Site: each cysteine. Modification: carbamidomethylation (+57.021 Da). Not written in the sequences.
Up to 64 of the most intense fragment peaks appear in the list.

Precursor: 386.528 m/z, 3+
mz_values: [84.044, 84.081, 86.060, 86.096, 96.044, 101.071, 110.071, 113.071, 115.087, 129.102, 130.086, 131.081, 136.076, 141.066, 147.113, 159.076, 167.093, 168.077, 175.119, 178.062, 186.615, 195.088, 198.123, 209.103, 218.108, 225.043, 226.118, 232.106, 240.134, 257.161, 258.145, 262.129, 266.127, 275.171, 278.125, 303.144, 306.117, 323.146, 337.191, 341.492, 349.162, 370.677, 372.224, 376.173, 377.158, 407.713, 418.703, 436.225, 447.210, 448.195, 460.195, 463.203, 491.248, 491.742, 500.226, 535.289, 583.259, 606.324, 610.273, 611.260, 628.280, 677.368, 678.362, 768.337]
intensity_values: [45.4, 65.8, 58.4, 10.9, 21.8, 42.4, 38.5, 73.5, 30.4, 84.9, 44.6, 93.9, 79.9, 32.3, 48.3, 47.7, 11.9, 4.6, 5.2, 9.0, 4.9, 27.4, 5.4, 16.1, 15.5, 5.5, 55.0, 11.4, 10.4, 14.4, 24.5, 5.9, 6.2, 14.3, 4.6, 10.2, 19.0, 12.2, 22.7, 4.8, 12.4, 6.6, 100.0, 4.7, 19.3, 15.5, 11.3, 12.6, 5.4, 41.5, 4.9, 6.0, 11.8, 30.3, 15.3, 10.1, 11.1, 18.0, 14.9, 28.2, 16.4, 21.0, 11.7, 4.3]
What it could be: {"GTQGHAAYPQK": "99%"}
Modified residues: none
Elemental formula: C50H76N16O16
Theoretical neutral mass: 1156.5625 Da
Explained intensity: 67%
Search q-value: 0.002
Taxon: Helicobacter pylori
Measured neutral mass: 1156.562 Da
Order not shown by the fragments: G1-T2
Fragment assignments: 84.044 -> immonium Q-NH3, 84.081 -> immonium K-NH3, 101.071 -> immonium Q, 110.071 -> immonium H, 129.102 -> y1-H2O, 130.086 -> y1-NH3, 131.081 -> a2, 136.076 -> immonium Y, 141.066 -> b2-H2O, 147.113 -> y1, 159.076 -> b2, 167.093 -> internal GH-CO, 186.615 -> y3++, 195.088 -> internal GH, 198.123 -> internal PQ-CO, 209.103 -> internal HA, 226.118 -> internal PQ, 232.106 -> b5-H2O++, 257.161 -> y2-H2O, 258.145 -> y2-NH3, 266.127 -> internal GHA, 275.171 -> y2, 303.144 -> b7-H2O++, 323.146 -> internal QGH, 372.224 -> y3, 407.713 -> y7++, 436.225 -> y8++, 463.203 -> b5-H2O, 491.742 -> y9-NH3++, 535.289 -> y4, 606.324 -> y5, 677.368 -> y6, 768.337 -> b8-H2O

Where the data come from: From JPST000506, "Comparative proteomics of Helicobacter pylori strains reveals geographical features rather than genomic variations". Recorded for this sample: organism: Helicobacter pylori. The digestion used trypsin.